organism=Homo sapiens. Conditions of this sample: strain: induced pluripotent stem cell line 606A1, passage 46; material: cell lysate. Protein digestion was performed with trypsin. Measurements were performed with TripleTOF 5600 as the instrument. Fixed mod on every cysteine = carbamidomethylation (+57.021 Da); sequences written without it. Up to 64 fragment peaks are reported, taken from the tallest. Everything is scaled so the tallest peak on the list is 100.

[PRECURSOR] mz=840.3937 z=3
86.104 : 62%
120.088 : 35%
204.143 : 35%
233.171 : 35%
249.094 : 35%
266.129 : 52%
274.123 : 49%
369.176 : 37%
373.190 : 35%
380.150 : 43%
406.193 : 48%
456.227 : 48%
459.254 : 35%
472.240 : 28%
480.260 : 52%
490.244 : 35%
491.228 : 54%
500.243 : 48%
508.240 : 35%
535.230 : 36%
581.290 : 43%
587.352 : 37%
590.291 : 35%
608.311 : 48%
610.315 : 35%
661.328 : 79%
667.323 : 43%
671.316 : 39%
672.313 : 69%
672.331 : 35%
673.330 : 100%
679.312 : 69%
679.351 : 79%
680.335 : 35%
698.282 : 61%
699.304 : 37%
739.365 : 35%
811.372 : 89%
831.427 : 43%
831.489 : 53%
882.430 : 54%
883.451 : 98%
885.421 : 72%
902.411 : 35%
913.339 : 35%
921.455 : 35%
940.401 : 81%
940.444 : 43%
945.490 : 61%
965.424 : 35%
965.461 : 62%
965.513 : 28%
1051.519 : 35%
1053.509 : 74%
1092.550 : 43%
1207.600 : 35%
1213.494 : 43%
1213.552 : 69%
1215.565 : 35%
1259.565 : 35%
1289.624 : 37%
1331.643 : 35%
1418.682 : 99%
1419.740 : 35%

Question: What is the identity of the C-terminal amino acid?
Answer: Residue: lysine (K).

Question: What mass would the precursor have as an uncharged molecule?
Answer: 2518.159 Da, where the mass equals 3 times (m/z − 1.00728).

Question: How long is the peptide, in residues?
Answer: A total of 23 residues.

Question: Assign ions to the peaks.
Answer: 406.193 = y4 | 535.230 = y5 +E | 811.372 = y7 +LY | 940.444 = y8 +E | 1053.509 = y9 +L | 1213.552 = y10 +C | 266.129 = b2 +QH | 480.260 = b4 +TL | 608.311 = b5 +Q | 679.351 = b6 +A | 1207.600 = b12 | 249.094 = b2-NH3 | 1289.624 = b13-NH3 | 373.190 = int VCL

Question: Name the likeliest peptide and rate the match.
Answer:
  QHTLQAPGSISSVCLELYESDGK - firm, 99%